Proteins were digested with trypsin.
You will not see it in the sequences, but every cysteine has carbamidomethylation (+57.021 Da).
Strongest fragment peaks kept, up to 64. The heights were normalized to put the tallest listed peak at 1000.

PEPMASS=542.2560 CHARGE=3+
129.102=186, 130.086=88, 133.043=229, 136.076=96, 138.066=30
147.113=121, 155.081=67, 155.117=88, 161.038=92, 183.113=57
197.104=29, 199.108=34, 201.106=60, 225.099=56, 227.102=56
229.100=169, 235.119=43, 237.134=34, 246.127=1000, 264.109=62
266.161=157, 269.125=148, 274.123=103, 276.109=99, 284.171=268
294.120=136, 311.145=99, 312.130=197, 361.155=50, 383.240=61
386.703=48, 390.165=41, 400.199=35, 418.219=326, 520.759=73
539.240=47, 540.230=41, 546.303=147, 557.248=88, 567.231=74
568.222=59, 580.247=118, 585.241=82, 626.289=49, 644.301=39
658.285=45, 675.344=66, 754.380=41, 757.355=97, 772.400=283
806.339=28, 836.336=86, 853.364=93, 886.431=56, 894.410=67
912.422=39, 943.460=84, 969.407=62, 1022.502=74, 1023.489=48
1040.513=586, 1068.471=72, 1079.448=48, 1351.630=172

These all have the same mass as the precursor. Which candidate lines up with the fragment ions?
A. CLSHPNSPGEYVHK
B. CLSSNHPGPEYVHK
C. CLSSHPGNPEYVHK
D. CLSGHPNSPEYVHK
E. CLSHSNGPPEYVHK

C (CLSSHPGNPEYVHK). Tally of matched b and y ions: 10 for A, 13 for B, 18 for C, 13 for D and 16 for E.

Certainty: 99%
Fragment ions:
129.102 y1-H2O+
130.086 y1-NH3+
133.043 a1+
136.076 imm. Y
147.113 y1+
155.081 int PG
197.104 int SH-CO
199.108 int PE-CO
225.099 int SH
227.102 int PE
235.119 int HP
237.134 int VH
246.127 a2+
266.161 y2-H2O+
269.125 int PGN
274.123 b2+
284.171 y2+
294.120 int SSH-H2O
312.130 int SSH
361.155 b3+
383.240 y3+
386.703 y6++
390.165 int PEY
400.199 int YVH
520.759 y9++
540.230 b10++
546.303 y4+
557.248 a5+
567.231 b5-H2O+
585.241 b5+
626.289 int PEYVH
658.285 int PGNPEY
675.344 y5+
754.380 y6-H2O+
772.400 y6+
836.336 b8-NH3+
853.364 b8+
886.431 y7+
943.460 y8+
1022.502 y9-H2O+
1023.489 y9-NH3+
1040.513 y9+
1079.448 b10+
1351.630 y12+